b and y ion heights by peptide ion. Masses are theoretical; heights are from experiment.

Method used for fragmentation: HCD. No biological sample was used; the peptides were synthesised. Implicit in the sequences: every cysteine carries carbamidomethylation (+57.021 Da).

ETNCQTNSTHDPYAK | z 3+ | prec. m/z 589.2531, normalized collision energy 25
147.11,"8" = y1;
218.15,"4" = y2;
231.10,"10" = b2;
365.68,"7" = y6 2+;
416.20,"3" = y7 2+;
459.72,"16" = y8 2+;
478.27,"42" = y4;
516.74,"35" = y9 2+;
567.26,"100" = y10 2+;
593.29,"5" = y5;
631.29,"60" = y11 2+;
644.75,"3" = b11 2+;
711.31,"79" = y12 2+;
730.35,"4" = y6;
768.33,"77" = y13 2+;
818.85,"4" = y14 2+

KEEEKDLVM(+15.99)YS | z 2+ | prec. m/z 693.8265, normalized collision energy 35
106.05,"5" = y1;
258.14,"26" = b2;
269.11,"100" = y2;
380.18,"6" = b6 2+;
387.19,"23" = b3;
416.15,"57" = y3;
436.72,"12" = b7 2+;
486.26,"21" = b8 2+;
515.22,"4" = y4;
516.23,"27" = b4;
559.77,"27" = b9 2+;
628.30,"2" = y5;
644.33,"31" = b5;
759.35,"23" = b6;
871.42,"7" = y7;
872.44,"33" = b7;
971.50,"49" = b8;
1000.47,"4" = y8;
1118.54,"16" = b9;
1129.51,"7" = y9;
1258.55,"4" = y10

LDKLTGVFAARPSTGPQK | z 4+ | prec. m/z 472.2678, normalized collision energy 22
147.11,"2" = y1;
229.12,"2" = b2;
286.18,"1" = b5 2+;
338.19,"3" = y10 3+;
357.21,"1" = b3;
364.22,"5" = b7 2+;
387.21,"50" = y11 3+;
420.23,"2" = y12 3+;
429.25,"1" = y4;
437.76,"4" = b8 2+;
471.26,"28" = y9 2+;
472.92,"51" = y14 3+;
506.78,"59" = y10 2+;
553.32,"7" = y16 3+;
571.34,"2" = b5;
580.31,"100" = y11 2+;
591.66,"17" = y17 3+;
628.37,"18" = b6;
629.85,"2" = y12 2+;
658.36,"3" = y13 2+;
708.88,"1" = y14 2+;
727.43,"23" = b7;
765.43,"1" = y15 2+;
874.50,"2" = b8